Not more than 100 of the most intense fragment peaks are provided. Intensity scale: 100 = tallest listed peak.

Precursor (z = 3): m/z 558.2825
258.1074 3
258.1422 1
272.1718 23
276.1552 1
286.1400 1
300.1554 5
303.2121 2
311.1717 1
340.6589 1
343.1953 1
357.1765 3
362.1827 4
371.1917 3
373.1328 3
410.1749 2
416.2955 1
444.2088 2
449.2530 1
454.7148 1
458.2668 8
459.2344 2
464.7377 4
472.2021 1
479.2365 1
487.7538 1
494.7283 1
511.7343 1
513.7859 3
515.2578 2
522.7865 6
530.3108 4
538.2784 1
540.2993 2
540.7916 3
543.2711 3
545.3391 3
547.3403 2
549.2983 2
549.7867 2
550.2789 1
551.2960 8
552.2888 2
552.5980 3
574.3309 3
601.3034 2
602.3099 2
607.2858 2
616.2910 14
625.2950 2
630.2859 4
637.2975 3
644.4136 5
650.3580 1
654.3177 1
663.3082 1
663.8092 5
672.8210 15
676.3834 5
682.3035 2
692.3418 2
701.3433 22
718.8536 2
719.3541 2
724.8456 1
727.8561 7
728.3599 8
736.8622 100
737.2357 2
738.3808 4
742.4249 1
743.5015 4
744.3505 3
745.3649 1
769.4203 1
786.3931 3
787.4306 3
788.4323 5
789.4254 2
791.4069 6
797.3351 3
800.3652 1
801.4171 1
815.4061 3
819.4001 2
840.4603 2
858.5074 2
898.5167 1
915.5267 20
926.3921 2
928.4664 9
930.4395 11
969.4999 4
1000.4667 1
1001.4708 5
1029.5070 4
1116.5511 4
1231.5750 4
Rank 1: TVAGIDSTHDEMLRK (very high)
Bond coverage: 13 of 14
Measured neutral mass: 1671.826 Da
Specificity: one end was not made by the enzyme
Order taken from the database: R14-K15
Fragment assignments: 736.8622 y13++, 701.3433 y12++, 672.8210 y11++, 616.2910 y10++, 928.4664 y7, 728.3599 y13-NH3++, 727.8561 y13-H2O++, 791.4069 y6, 676.3834 y5, 530.3108 y4-NH3, 1116.5511 y9, 1231.5750 y10, 464.7377 y7++, 1029.5070 y8, 786.3931 y14++, 552.5980 precursor-NH3+++, 357.1765 int. AGID, 552.2888 precursor-H2O+++, 303.2121 y2, 692.3418 y12-H2O++, 515.2578 y8++, 547.3403 y4, 607.2858 y10-H2O++, 416.2955 y3, 745.3649 b8, 286.1400 int. GID, 311.1717 b4-H2O

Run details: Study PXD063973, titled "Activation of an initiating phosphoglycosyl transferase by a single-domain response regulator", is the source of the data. The sample under study is from Myxococcus xanthus DK 1622. Cells grown exponentially in 1% CTT broth; whole-cell SLS lysis, trypsin digest and DIA, or biotin labelling, streptavidin pull-down and on-bead digest with DDA; nanoLC C18, Orbitrap Exploris 480, HCD. Conditions of this sample: strain: DK1622 background; material: cells. Digestion protease: trypsin. Acquired on Orbitrap Exploris 480 with HCD.